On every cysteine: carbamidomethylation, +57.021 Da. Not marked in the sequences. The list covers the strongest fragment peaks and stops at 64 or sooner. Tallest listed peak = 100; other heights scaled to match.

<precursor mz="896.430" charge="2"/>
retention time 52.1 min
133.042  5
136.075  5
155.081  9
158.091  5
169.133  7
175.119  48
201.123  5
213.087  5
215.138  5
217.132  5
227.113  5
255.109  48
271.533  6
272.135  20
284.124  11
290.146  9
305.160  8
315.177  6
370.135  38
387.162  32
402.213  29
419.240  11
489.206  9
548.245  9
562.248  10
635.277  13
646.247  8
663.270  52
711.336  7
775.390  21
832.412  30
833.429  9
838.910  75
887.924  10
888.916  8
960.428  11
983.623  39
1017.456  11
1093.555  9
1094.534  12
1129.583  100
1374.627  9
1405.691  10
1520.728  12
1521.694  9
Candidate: DRDFEPSLGPVCPFR, probability 0.99
PTMs: only the fixed ones | Molecular formula: C79H118N22O24S | Monoisotopic mass: 1790.8410 Da | Explained intensity: 78% | Protein match: Decorin (DCN, P07585) | Position in protein: 43-57 | Peptide ends: one end was not made by the enzyme | Residues whose order the peaks leave open: F4-E5, P6-L8, P10-C12, P13-F14
Fragment ions:
133.042  5 = C(cam) immonium
136.075  5 = unassigned
155.081  9 = internal GP
158.091  5 = y1-NH3
169.133  7 = unassigned
175.119  48 = y1
201.123  5 = internal SL
213.087  5 = unassigned
215.138  5 = unassigned
217.132  5 = unassigned
227.113  5 = unassigned
255.109  48 = b2-NH3
271.533  6 = unassigned
272.135  20 = b2
284.124  11 = unassigned
290.146  9 = unassigned
305.160  8 = y2-NH3
315.177  6 = unassigned
370.135  38 = b3-NH3
387.162  32 = b3
402.213  29 = y3-NH3
419.240  11 = y3
489.206  9 = unassigned
548.245  9 = internal RDFE
562.248  10 = y4-NH3
635.277  13 = a5
646.247  8 = b5-NH3
663.270  52 = b5
711.336  7 = unassigned
775.390  21 = y6
832.412  30 = y7
833.429  9 = unassigned
838.910  75 = y14 2+
887.924  10 = precursor-NH3 2+
888.916  8 = unassigned
960.428  11 = b8
983.623  39 = unassigned
1017.456  11 = b9
1093.555  9 = unassigned
1094.534  12 = unassigned
1129.583  100 = y10
1374.627  9 = unassigned
1405.691  10 = y12
1520.728  12 = y13
1521.694  9 = unassigned

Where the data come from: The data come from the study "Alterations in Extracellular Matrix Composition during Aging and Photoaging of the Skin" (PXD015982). The sample derives from Homo sapiens. Sample details: material: skin, hip. The protease here was trypsin. Analysis was carried out on LTQ Orbitrap Velos.